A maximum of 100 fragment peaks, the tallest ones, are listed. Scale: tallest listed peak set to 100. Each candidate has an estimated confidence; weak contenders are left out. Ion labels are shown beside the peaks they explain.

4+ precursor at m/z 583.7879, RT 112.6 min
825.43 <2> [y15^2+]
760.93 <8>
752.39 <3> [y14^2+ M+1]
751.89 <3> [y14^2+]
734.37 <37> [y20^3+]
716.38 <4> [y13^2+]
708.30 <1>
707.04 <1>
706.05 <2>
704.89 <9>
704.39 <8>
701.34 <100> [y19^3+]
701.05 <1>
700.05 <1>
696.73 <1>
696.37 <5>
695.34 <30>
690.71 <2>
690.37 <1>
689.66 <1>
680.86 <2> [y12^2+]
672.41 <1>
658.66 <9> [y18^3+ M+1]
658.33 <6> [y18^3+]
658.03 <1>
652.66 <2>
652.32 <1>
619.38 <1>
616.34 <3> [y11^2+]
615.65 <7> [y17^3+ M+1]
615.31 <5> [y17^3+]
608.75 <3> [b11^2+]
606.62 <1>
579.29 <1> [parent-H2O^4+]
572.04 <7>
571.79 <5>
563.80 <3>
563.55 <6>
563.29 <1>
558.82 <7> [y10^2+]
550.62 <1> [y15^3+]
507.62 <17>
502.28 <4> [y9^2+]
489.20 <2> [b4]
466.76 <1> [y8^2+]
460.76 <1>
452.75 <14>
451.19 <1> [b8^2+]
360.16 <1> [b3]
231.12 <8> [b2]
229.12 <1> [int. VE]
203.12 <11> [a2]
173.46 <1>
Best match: MVEEGHFAAEDIASRVESLNK [0.99]
Monoisotopic mass: 2331.1165 Da
Share of listed intensity explained: 63%
Source protein: Spectrin alpha chain, erythrocytic 1 (Spta1, P08032)
Protein positions: 857-877
Organism: Mus musculus
Order not shown by the fragments: G5-H6, S14-K21

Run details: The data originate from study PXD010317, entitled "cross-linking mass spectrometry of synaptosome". The sample analysed here came from Mus musculus. Synaptosomes/microsomes isolated by sucrose-gradient centrifugation, cross-linked with 1 mM DSSO, reduced, alkylated, Lys-C/trypsin digested, SCX fractionated; C18 reversed-phase LC on Orbitrap with CID-MS2-MS3-ETD-MS2 acquisition. Sample details: run type: fraction series; strain: C57BL/6; material: hippocampus; extract: synaptosome fraction; treatment: DSSO cross-linking; fraction: SCX fraction 17. For digestion, trypsin was used. Spectra from LTQ Orbitrap Elite, fragmentation method CID.